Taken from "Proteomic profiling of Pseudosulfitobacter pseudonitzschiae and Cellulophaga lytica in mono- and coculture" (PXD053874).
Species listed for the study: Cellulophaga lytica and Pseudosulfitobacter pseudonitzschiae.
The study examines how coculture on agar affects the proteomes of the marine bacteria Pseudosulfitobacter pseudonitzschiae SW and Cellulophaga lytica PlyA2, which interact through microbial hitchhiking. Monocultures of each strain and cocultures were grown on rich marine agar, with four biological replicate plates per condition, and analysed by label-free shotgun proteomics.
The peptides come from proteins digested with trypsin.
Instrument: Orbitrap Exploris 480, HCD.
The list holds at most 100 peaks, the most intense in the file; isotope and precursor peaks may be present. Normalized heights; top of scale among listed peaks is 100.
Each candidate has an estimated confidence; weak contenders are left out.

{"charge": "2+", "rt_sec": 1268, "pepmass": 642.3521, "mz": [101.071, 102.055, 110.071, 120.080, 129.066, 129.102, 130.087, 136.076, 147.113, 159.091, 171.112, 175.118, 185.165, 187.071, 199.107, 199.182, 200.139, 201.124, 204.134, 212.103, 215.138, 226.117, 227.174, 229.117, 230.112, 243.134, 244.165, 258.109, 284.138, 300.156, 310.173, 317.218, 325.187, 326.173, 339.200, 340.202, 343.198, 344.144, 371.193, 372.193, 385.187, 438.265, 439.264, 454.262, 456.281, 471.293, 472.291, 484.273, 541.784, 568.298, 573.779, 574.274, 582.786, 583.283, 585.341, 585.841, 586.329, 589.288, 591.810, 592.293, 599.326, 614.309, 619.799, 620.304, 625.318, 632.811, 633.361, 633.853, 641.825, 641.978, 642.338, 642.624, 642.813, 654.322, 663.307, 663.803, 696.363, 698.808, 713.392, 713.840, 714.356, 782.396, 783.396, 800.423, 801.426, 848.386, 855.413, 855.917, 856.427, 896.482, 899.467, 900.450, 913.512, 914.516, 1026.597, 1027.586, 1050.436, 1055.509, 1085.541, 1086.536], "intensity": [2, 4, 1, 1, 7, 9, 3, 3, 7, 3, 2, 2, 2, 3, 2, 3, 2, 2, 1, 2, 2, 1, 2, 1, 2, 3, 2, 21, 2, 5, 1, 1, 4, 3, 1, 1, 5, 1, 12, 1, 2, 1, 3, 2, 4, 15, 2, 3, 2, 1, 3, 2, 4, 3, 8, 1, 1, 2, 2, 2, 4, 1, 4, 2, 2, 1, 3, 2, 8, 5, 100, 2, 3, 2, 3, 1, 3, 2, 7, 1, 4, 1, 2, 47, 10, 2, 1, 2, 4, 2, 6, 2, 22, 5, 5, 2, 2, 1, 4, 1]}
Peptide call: AGELLSQNPNIK
Assignment confidence: confident
Protein: N-acetylmuramoyl-L-alanine amidase (Celly_2602, F0R9S4); Residues: 76-87; Organism: Cellulophaga lytica; Precursor neutral mass: 1282.690 Da; Order not fixed by the main ion series: A1-G2, P9-I11
Fragment assignments:
- 101.071: a2
- 102.055: immonium E
- 129.066: b2
- 129.102: y1-H2O
- 130.087: y1-NH3
- 147.113: y1
- 187.071: internal-GE
- 199.182: internal-LL-CO
- 201.124: internal-LS
- 212.103: internal-NP
- 215.138: internal-EL-CO
- 227.174: internal-LL
- 230.112: a3
- 243.134: internal-EL
- 258.109: b3
- 300.156: internal-GEL
- 325.187: internal-PNI
- 343.198: a4
- 371.193: b4
- 372.193: b4 13C
- 454.262: y4-NH3
- 456.281: a5
- 471.293: y4
- 484.273: b5
- 585.341: y5
- 696.363: y6-NH3
- 713.392: y6
- 783.396: y7-NH3
- 800.423: y7
- 801.426: y7 13C
- 896.482: y8-NH3
- 913.512: y8
- 914.516: y8 13C
- 1026.597: y9